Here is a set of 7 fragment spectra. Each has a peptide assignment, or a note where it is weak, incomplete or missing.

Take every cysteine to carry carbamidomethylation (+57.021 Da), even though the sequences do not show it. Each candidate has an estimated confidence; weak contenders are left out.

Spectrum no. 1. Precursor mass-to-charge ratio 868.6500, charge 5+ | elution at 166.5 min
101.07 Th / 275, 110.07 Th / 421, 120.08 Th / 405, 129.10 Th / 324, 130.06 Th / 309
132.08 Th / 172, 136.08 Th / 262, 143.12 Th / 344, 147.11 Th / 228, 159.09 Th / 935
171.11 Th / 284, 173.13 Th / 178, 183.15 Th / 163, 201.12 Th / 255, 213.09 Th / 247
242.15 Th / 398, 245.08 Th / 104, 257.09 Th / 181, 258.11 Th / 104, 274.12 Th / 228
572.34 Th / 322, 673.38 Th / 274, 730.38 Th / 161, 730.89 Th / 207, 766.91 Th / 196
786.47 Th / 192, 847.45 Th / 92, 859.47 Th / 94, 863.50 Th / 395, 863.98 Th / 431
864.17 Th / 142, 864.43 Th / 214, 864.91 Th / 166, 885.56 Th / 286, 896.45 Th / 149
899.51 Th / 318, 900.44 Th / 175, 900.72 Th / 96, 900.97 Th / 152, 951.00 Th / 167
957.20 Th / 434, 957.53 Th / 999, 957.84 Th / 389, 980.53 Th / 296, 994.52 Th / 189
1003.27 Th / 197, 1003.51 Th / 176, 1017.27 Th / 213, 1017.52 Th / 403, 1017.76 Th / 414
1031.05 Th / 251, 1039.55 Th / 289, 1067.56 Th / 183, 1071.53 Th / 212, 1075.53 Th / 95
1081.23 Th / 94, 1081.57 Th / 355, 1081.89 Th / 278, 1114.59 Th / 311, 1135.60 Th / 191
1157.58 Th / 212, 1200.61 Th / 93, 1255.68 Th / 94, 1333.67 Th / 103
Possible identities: {"WSGPLSLQEVDEQPQHPLHVTYAGAAVDELGKVLTPTQVK with an M+1 precursor": "less likely, 35%", "WSGPLSLQ(+0.98)EVDEQPQHPLHVTYAGAAVDELGKVLTPTQVK": "less likely, 20%", "WSGPLSLQEVDEQPQ(+0.98)HPLHVTYAGAAVDELGKVLTPTQVK": "less likely, 15%", "WSGPLSLQEVDEQ(+0.98)PQHPLHVTYAGAAVDELGKVLTPTQVK": "less likely, 15%"}
Marked peaks, assuming the first: 159.09 [W immonium], 957.20 [y27+++], 110.07 [H immonium], 242.15 [internal-AAV], 863.50 [y17++], 1081.57 [y30+++ 13C], 129.10 [y1-H2O], 572.34 [y5], 980.53 [y19++], 885.56 [y8], 101.07 [Q immonium], 673.38 [y6], 136.08 [Y immonium], 1031.05 [y20++], 274.12 [b2], 147.11 [y1], 786.47 [y7], 1081.23 [y30+++]

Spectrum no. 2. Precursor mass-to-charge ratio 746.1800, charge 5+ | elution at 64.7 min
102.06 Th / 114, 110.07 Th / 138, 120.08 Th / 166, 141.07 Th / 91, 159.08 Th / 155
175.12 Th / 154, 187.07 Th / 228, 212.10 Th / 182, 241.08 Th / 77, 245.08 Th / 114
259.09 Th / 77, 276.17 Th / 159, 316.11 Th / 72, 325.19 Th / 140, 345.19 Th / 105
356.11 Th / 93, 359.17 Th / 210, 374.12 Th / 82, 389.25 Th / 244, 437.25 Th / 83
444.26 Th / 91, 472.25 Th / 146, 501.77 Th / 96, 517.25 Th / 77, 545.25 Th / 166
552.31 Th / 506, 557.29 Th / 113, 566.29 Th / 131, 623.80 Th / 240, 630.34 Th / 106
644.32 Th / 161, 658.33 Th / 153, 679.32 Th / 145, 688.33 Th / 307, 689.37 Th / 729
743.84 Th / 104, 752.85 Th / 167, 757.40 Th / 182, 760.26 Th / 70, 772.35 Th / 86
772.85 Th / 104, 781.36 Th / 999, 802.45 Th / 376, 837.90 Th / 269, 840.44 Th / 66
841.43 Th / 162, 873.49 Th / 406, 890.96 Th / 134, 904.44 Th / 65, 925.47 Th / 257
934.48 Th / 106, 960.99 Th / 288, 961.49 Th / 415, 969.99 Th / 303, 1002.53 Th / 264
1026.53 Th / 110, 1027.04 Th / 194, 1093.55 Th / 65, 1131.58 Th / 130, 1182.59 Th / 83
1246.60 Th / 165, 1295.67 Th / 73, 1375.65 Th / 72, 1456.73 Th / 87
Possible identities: {"IPNFWVTTFVNHPQVSALLGEEDEEALHYLTR with an M+1 precursor": "highly likely, 90%"}
Bond coverage: 23 of 31
Marked peaks: 781.36 [y13++], 689.37 [y5], 552.31 [y4], 961.49 [b17-H2O++ 13C], 873.49 [y7], 802.45 [y6], 688.33 [y11++], 969.99 [b17++], 960.99 [b17-H2O++], 837.90 [y14++], 1002.53 [y8], 925.47 [b16-H2O++], 389.25 [y3], 623.80 [y10++], 187.07 [internal-GE], 359.17 [internal-PNF], 1027.04 [b18++ 13C], 757.40 [b6], 212.10 [internal-PN], 752.85 [y12++], 120.08 [F immonium], 545.25 [internal-PNFW], 1246.60 [y10], 841.43 [b14++], 644.32 [internal-PNFWV], 276.17 [y2], 159.08 [internal-SA], 175.12 [y1], 658.33 [b5], 472.25 [b4], 679.32 [y11-H2O++], 325.19 [b3], 110.07 [H immonium], 890.96 [b15++], 566.29 [y9++], 1131.58 [y9], 102.06 [E immonium], 245.08 [internal-ED], 557.29 [y9-H2O++], 1026.53 [b18++], 934.48 [b16++], 630.34 [a5], 345.19 [y5++], 772.85 [y13-H2O++ 13C], 743.84 [y12-H2O++], 501.77 [y8++], 356.11 [internal-EED-H2O], 141.07 [internal-SA-H2O], 444.26 [a4], 1456.73 [b12], 772.35 [y13-H2O++], 437.25 [y7++], 374.12 [internal-EED], 241.08 [internal-EE-H2O], 259.09 [internal-EE], 1375.65 [y11], 316.11 [internal-GEE], 840.44 [b7-H2O]

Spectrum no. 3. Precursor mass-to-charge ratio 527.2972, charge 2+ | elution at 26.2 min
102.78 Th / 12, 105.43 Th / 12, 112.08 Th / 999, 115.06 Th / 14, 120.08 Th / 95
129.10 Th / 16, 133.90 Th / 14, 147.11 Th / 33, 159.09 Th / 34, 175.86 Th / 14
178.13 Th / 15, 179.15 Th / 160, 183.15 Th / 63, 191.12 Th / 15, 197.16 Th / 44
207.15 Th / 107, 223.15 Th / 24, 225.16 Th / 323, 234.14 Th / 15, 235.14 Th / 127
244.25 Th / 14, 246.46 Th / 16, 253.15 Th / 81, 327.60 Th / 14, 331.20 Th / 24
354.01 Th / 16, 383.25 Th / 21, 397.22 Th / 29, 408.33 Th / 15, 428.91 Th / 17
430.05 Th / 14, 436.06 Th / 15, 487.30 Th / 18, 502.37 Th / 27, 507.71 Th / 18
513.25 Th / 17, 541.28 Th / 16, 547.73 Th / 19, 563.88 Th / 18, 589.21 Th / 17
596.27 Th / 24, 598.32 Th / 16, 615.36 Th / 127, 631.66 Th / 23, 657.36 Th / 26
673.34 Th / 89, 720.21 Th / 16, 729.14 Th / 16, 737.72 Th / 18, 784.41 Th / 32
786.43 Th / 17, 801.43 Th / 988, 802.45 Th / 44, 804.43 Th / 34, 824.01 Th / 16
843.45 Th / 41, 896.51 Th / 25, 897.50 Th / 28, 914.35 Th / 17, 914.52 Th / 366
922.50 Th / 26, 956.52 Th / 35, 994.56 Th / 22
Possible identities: {"(+42.01)-PIWQRPSK": "almost certain, 99%"}
Error: +3.0 ppm
Bond coverage: 7 of 7
Marked peaks: 112.08 [a1], 801.43 [y6], 914.52 [y7], 225.16 [a2], 615.36 [y5], 235.14 [b2-H2O], 253.15 [b2], 159.09 [W immonium], 147.11 [y1], 784.41 [y6-NH3], 896.51 [y7-H2O], 331.20 [y3], 487.30 [y4], 129.10 [y1-H2O], 234.14 [y2]

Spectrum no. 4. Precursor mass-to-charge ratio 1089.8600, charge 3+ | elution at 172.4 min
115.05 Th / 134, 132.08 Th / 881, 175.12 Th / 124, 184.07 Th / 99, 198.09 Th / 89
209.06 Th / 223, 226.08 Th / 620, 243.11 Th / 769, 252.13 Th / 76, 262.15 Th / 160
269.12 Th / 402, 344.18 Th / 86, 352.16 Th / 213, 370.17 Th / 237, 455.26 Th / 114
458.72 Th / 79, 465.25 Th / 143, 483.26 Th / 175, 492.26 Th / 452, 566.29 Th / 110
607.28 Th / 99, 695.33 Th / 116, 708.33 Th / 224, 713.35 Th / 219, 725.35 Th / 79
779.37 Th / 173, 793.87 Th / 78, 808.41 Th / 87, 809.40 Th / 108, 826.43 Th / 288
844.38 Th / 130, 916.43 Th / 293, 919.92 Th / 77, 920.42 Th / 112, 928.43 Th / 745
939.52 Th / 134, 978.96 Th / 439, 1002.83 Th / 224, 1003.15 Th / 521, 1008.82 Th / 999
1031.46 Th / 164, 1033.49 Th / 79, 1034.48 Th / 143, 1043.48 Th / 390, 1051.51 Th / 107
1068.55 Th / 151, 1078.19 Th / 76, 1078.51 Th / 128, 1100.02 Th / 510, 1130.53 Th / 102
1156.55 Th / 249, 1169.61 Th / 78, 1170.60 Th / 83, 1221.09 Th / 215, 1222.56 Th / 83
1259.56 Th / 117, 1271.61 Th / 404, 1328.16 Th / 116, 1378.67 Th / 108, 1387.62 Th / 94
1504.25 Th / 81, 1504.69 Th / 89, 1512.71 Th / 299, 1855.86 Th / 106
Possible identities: {"NQPGNTLTEILETPATAQQEVDHATDMVSR with an M+1 precursor": "highly likely, 90%"}
Bond coverage: 23 of 29
Marked peaks: 243.11 [b2], 928.43 [y17++], 226.08 [b2-NH3], 1100.02 [y20++], 492.26 [y4], 978.96 [y18++], 1271.61 [y23++], 269.12 [internal-PGN], 1043.48 [y19++], 1512.71 [y28++], 916.43 [y8], 1156.55 [y21++], 370.17 [internal-PGNT], 708.33 [y6], 1221.09 [y22++], 352.16 [internal-VDH], 483.26 [internal-PGNTL], 779.37 [y7], 1031.46 [y9], 262.15 [y2], 1034.48 [y19-H2O++], 844.38 [y15++], 175.12 [y1], 1259.56 [y11], 1328.16 [y24++], 920.42 [y17-NH3++ 13C], 1378.67 [y25++], 1051.51 [b10-NH3], 1855.86 [y17], 1130.53 [y10], 607.28 [y5], 1387.62 [y12], 344.18 [internal-LTE], 1504.25 [y28-NH3++], 458.72 [y8++], 725.35 [b7], 793.87 [y14++], 919.92 [y17-NH3++]

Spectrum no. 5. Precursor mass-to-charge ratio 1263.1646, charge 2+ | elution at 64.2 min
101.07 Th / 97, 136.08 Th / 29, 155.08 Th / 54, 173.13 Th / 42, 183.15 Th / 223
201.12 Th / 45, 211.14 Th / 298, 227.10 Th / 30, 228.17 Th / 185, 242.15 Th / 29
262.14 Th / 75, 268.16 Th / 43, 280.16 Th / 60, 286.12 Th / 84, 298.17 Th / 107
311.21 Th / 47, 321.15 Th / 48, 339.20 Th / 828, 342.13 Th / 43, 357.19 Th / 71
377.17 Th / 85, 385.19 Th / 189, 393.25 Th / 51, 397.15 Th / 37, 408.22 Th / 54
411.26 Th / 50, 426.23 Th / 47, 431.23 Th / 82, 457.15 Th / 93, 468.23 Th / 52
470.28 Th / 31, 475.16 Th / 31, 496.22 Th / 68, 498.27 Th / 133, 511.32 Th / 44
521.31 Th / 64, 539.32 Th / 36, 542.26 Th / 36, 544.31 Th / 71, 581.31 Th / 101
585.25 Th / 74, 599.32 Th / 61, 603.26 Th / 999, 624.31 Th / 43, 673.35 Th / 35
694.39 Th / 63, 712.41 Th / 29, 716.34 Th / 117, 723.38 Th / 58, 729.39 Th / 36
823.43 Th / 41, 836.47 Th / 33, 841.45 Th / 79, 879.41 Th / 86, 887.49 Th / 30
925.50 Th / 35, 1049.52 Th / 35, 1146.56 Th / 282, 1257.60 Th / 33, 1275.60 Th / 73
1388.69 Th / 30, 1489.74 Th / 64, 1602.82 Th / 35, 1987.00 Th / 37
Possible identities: {"SLPLQPGMVITIEPGIYIPEDDK": "almost certain, 99%"}
Error: +0.5 ppm
Bond coverage: 15 of 22
Marked peaks: 603.26 [y5], 339.20 [internal-PLQ], 211.14 [internal-LP], 1146.56 [y10], 183.15 [internal-LP-CO], 385.19 [internal-PGMV], 498.27 [internal-PGMVI], 716.34 [y6], 298.17 [b3], 101.07 [Q immonium], 457.15 [internal-PEDD], 879.41 [y7], 377.17 [y3], 286.12 [internal-PGM], 431.23 [internal-PGIY], 262.14 [y2], 585.25 [y5-H2O], 1275.60 [y11], 544.31 [internal-PGIYI], 521.31 [b5-H2O], 1489.74 [y13], 599.32 [internal-PGMVIT], 280.16 [b3-H2O], 155.08 [internal-PG], 393.25 [b4-H2O], 411.26 [b4], 201.12 [b2], 511.32 [a5], 342.13 [internal-PED], 624.31 [internal-PLQPGM], 268.16 [internal-PGI], 173.13 [a2], 1987.00 [y18], 539.32 [b5], 1602.82 [y14], 1049.52 [y9], 1257.60 [y11-H2O], 1388.69 [y12], 227.10 [internal-EP], 242.15 [internal-LQ], 136.08 [Y immonium]

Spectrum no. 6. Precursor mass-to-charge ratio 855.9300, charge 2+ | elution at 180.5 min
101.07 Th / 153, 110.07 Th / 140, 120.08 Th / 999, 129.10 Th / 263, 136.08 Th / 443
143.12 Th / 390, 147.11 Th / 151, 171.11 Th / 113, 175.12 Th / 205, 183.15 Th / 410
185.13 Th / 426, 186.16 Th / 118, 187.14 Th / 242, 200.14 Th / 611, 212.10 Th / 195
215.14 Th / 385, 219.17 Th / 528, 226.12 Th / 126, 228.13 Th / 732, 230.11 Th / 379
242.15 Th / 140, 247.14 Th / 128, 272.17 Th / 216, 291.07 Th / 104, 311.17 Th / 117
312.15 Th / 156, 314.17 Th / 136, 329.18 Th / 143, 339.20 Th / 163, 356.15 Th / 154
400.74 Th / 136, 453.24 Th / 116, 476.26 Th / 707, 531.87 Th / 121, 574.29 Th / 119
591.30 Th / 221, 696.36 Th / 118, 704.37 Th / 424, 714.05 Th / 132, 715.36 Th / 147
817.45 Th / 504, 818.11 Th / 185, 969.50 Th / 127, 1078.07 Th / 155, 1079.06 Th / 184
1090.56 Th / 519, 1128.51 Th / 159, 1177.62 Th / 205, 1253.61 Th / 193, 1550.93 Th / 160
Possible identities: {"NLTQYSWLLDGFPR with an M+1 precursor": "about even, 50%", "NLTQ(+0.98)YSWLLDGFPR": "less likely, 35%"}
The 1 Da shift has two readings: isotope or deamidation.
Marked peaks, assuming the first: 120.08 [F immonium], 228.13 [b2], 476.26 [y4], 200.14 [a2], 1090.56 [y9], 817.45 [y7], 136.08 [Y immonium], 704.37 [y6], 215.14 [internal-LT], 230.11 [internal-TQ], 187.14 [internal-LT-CO], 591.30 [y5], 272.17 [y2], 175.12 [y1], 212.10 [internal-TQ-H2O], 1253.61 [y10], 312.15 [b3-NH3], 101.07 [Q immonium], 329.18 [b3], 311.17 [b3-H2O]

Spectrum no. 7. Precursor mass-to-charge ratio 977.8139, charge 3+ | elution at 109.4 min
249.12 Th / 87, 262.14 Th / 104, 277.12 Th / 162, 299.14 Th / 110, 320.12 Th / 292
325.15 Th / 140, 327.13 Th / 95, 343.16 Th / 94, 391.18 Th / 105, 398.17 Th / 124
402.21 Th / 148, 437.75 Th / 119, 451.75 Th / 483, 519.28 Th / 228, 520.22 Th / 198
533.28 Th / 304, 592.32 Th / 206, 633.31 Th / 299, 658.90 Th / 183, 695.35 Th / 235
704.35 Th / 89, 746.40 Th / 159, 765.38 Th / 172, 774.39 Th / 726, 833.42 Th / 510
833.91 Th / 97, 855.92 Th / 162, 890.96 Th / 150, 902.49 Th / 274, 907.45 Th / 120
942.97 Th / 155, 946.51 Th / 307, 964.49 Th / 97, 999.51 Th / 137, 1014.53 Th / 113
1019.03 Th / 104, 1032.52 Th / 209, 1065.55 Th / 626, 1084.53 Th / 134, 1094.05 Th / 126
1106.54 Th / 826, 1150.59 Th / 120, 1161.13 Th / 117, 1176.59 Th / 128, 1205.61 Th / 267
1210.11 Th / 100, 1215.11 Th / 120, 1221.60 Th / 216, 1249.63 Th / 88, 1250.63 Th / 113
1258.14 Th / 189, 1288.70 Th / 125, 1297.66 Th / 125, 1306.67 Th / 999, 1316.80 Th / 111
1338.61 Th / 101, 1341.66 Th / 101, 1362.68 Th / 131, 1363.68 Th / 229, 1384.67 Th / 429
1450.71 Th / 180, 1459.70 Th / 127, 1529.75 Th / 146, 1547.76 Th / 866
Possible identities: {"(+43.01)-FEPPLFHPNVYPSGTVCLSILEEDK": "almost certain, 99%"}
Error: +1.3 ppm
Bond coverage: 17 of 24
Marked peaks: 1306.67 [y11], 1547.76 [y14], 1106.54 [y9], 774.39 [b6], 833.42 [y7], 1384.67 [b11], 946.51 [y8], 633.31 [y5], 320.12 [b2], 1205.61 [y10], 1363.68 [y12], 1221.60 [b10], 592.32 [internal-PPLFH], 520.22 [y4], 1258.14 [y22++], 1450.71 [y13], 765.38 [y14-H2O++], 855.92 [y15++], 746.40 [y6], 1529.75 [y14-H2O], 1084.53 [b19-H2O++], 391.18 [y3], 262.14 [y2], 343.16 [internal-PSGT]

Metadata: Species sampled: Homo sapiens. Digestion: trypsin. Ion dissociation was performed by HCD.